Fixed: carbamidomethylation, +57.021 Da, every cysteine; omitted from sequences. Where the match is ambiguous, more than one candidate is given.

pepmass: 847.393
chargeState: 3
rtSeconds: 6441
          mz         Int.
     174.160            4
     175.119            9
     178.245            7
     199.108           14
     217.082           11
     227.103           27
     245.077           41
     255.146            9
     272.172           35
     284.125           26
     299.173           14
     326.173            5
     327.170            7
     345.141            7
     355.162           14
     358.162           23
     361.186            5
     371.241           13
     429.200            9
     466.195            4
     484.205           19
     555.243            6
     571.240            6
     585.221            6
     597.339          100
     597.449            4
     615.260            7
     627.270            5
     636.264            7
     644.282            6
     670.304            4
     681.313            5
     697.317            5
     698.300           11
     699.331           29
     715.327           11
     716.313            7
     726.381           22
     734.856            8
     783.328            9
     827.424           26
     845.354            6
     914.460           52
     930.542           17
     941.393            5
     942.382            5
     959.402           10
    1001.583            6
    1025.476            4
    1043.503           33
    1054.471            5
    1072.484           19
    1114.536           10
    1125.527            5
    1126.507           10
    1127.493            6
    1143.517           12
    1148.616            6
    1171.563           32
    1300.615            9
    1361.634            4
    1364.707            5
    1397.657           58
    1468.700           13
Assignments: 175.119 y1 +R | 272.172 y2 +P | 371.241 y3 +V | 597.339 y5 +PE | 299.173 y5²⁺ | 726.381 y6 +E | 827.424 y7 +T | 914.460 y8 +S | 1043.503 y9 +E | 1114.536 y10 +A | 1171.563 y11 +G | 1300.615 y12 +E | 1397.657 y13 +P | 699.331 y13²⁺ | 1468.700 y14 +A | 734.856 y14²⁺ | 245.077 b2 +DE | 358.162 b3 +L | 429.200 b4 +A | 615.260 b6 +GE | 716.313 b7 +T | 845.354 b8 +E | 959.402 b9 +N | 1072.484 b10 +I | 1143.517 b11 +A | 255.146 y2-NH3 | 698.300 b7-H2O | 941.393 b9-H2O | 1054.471 b10-H2O | 217.082 a2 | 199.108 internal PE-CO | 227.103 internal PE | 284.125 internal PEG | 326.173 internal PEV | 345.141 internal TEN | 355.162 internal APEG | 484.205 internal PEGAE | 571.240 internal PEGAES
What it could be: {"DELAGETENIAPEGAESTEPEVPR": "firm, 99%"}
Molecular formula: C105H166N28O45; Calculated monoisotopic mass: 2539.1562 Da; Matched intensity: 82%; Backbone bonds with an ion: 20 of 23; Source protein: Hyaluronan/mRNA-binding protein domain-containing protein (vig-1, H2KYR1); Protein positions: 210-233; Neutral mass: 2539.157 Da

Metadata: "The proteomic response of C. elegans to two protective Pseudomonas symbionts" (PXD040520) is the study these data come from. The sample was prepared from Caenorhabditis elegans. Digestion protease: trypsin. Mass spectrometer: Orbitrap Fusion Lumos. Fragmentation method: HCD.